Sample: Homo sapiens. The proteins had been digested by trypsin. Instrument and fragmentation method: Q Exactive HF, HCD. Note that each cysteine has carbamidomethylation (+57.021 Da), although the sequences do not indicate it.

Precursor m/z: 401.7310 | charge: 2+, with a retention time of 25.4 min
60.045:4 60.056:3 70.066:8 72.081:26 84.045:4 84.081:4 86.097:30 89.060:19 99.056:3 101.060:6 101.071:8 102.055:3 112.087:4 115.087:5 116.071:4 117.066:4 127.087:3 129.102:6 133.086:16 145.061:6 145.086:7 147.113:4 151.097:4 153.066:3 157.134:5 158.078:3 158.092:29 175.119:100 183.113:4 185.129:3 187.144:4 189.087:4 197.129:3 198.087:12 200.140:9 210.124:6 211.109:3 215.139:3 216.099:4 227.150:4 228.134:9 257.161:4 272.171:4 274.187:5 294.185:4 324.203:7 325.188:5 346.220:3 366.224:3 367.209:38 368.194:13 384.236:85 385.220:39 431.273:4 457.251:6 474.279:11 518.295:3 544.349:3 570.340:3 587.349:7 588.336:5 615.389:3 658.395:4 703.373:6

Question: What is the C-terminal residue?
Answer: R = arginine.

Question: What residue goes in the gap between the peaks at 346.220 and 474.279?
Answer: The separation is 128.059, consistent with glutamine (Q) at residue mass 128.059.

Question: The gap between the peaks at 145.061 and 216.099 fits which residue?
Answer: They sit 71.038 apart, and that matches alanine (A) (residue mass 71.037).

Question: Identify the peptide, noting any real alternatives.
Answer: GSALQK[Carbamyl]R
Posterior probability: 90%

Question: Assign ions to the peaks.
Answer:
| m/z | ion |
|---|---|
| 60.05 | immonium S |
| 84.05 | immonium Q-17 |
| 86.10 | immonium L/I |
| 101.07 | immonium Q |
| 112.09 | immonium R-17 |
| 117.07 | a2 |
| 145.06 | b2 |
| 158.09 | y1-17 |
| 175.12 | y1 |
| 198.09 | b3-18 |
| 216.10 | b3 |
| 294.19 | y4(2+) |
| 346.22 | y2 |
| 457.25 | y3-17 |
| 474.28 | y3 |
| 570.34 | y4-17 |
| 658.40 | y5 |

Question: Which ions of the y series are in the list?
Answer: y1, y2, y3, y4 and y5.